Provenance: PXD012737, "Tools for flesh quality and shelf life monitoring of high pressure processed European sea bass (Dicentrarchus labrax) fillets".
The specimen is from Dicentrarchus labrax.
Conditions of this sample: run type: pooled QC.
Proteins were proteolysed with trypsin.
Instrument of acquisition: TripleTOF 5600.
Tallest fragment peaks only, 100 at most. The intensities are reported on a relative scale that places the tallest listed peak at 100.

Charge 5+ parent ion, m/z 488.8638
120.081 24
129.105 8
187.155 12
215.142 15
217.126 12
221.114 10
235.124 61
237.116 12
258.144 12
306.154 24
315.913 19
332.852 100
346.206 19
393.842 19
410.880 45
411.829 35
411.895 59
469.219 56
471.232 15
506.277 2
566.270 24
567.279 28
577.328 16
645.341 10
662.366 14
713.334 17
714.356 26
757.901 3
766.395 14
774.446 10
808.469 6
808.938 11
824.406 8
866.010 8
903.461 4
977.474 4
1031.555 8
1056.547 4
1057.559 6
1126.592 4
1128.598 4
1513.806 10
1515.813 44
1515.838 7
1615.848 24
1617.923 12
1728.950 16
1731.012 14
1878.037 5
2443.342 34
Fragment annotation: 346.206: y3 +AQK | 774.446: y7 | 903.461: y8 +E | 1031.555: y9 +K | 1513.806: y13 | 235.124: b2 +PH | 306.154: b3 +A | 469.219: b4 +Y | 566.270: b5 +P | 713.334: b6 +F | 258.144: y2-NH3 | 120.081: immonium F
Proposed sequence: PHAYPFLTPEQKKELSDIAQK (very high, 99%)
Modifications: none | Theoretical neutral mass: 2439.2798 Da | Share of listed intensity explained: 28% | Cleavages seen: 10 of 20 | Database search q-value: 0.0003 | Stretches of unproven order: P1-H2, L7-T8, P9-K12, L15-I18, A19-K21